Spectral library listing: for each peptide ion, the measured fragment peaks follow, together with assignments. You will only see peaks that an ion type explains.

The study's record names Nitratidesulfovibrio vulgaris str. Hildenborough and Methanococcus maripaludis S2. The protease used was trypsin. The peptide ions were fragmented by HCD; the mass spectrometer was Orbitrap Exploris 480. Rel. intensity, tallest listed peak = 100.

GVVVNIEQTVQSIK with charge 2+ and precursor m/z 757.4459
102.056 ... 21 (E immonium); 129.103 ... 90 (a2); 130.087 ... 14 (y1-17); 147.113 ... 37 (y1); 157.098 ... 26 (b2); 214.120 ... 19 (VN internal); 228.135 ... 17 (NI internal); 256.167 ... 91 (b3); 313.188 ... 12 (VVN internal); 347.234 ... 16 (y3);
355.236 ... 14 (b4); 452.254 ... 14 (b5-17); 475.291 ... 20 (y4); 574.354 ... 16 (y5); 675.409 ... 23 (y6); 803.467 ... 33 (y7); 914.494 ... 11 (y8-18); 923.493 ... 13 (b9-17); 932.510 ... 100 (y8); 1045.593 ... 45 (y9);
1142.604 ... 13 (y10-17); 1159.639 ... 98 (y10); 1258.707 ... 40 (y11)
P(correct): 0.90

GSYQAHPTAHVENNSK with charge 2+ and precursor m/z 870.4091
110.071 ... 9 (H immonium); 136.076 ... 7 (Y immonium); 234.145 ... 5 (y2); 290.115 ... 6 (b3-18); 292.129 ... 5 (YQ internal); 348.188 ... 6 (y3); 436.185 ... 5 (b4); 445.206 ... 3 (y4-17); 462.233 ... 13 (y4); 489.210 ... 4 (b5-18);
490.195 ... 4 (b5-17); 506.273 ... 3 (PTAHV internal); 507.219 ... 10 (b5); 525.742 ... 3 (b10(2+)); 548.773 ... 4 (y10(2+)); 591.275 ... 16 (y5); 608.298 ... 6 (y11-18(2+)); 616.285 ... 37 (a6); 617.298 ... 17 (y11(2+)); 626.268 ... 4 (b6-18);
627.255 ... 3 (b6-17); 635.315 ... 4 (PTAHVE internal); 639.797 ... 3 (b12(2+)); 644.280 ... 54 (b6); 652.821 ... 5 (y12(2+)); 690.341 ... 9 (y6); 696.816 ... 6 (b13(2+)); 708.339 ... 3 (y13-17(2+)); 716.850 ... 4 (y13(2+)); 753.842 ... 11 (b14(2+));
788.354 ... 5 (b15-18(2+)); 788.845 ... 3 (b15-17(2+)); 797.359 ... 9 (b15(2+)); 798.380 ... 7 (y14(2+)); 827.403 ... 10 (y7); 842.388 ... 4 (b8); 861.406 ... 21 (parent-18(2+)); 861.900 ... 35 (parent-17(2+)); 898.443 ... 6 (y8); 913.419 ... 7 (b9);
999.484 ... 6 (y9); 1050.477 ... 11 (b10); 1078.534 ... 7 (y10-18); 1079.517 ... 15 (y10-17); 1096.540 ... 100 (y10); 1121.547 ... 3 (a11); 1149.547 ... 11 (b11); 1215.590 ... 4 (y11-18); 1216.579 ... 3 (y11-17); 1233.601 ... 17 (y11);
1278.588 ... 11 (b12); 1304.639 ... 9 (y12); 1392.638 ... 4 (b13)
P(correct): 0.99

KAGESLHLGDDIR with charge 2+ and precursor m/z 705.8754
110.072 ... 5 (H immonium); 175.120 ... 27 (y1); 200.140 ... 4 (b2); 288.204 ... 100 (y2); 386.205 ... 5 (b4); 403.231 ... 12 (y3); 413.216 ... 4 (y7(2+)); 558.326 ... 4 (a6); 575.279 ... 24 (y5); 586.321 ... 9 (b6);
606.306 ... 20 (y11(2+)); 641.827 ... 18 (y12(2+)); 688.367 ... 27 (y6); 697.365 ... 22 (parent-17(2+)); 723.385 ... 12 (b7); 825.424 ... 34 (y7); 836.471 ... 14 (b8); 938.511 ... 10 (y8); 1008.509 ... 9 (b10); 1025.542 ... 22 (y9);
1106.524 ... 4 (b11-17); 1123.543 ... 65 (b11); 1211.608 ... 14 (y11); 1236.630 ... 5 (b12)
P(correct): 0.99